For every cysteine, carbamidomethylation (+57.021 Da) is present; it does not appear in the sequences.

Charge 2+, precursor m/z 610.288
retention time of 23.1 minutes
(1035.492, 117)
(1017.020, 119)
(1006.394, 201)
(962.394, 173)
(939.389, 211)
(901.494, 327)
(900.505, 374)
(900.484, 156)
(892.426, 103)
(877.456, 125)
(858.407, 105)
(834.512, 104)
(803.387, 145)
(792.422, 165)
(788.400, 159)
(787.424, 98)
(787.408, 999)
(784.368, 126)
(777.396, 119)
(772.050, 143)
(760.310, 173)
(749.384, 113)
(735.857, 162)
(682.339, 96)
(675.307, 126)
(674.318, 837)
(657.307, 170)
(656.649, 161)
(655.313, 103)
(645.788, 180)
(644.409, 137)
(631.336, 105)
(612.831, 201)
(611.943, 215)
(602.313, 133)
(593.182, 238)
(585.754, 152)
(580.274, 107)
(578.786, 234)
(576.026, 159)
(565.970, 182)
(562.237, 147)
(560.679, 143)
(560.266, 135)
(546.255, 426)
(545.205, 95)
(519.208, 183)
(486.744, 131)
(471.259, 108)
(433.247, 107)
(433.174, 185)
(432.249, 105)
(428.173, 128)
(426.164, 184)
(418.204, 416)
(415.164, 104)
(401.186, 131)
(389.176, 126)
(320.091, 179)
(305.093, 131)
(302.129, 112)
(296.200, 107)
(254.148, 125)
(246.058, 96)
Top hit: N(+0.98)GM(+15.99)LIQQGEGR, 98%
Modifications: deamidation on N1 and oxidation on M3 | Intensity explained: 29% | Cleavages seen: 5 of 10 | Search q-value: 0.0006 | From protein: Gelsolin-like domain-containing protein (NEF87_004102, A0ABY6HY72) | Location: 264-274 | Neutral mass: 1218.561 Da
Fragment annotation:
* 320.091 = b3
* 415.164 = b4-H2O
* 418.204 = y4
* 433.174 = b4
* 546.255 = b5
* 674.318 = b6
* 784.368 = b7-H2O
* 787.408 = y7
* 900.484 = y8

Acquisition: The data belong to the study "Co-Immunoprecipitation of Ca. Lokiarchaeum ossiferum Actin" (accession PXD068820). Sampled organism(s): Candidatus Lokiarchaeum ossiferum. Experimental condition: material: formaldehyde-crosslinked cell lysate; treatment: anti-Lokiactin antibody pull-down; extract: immunoprecipitation, on-bead digest. Digest: trypsin. Run on timsTOF HT.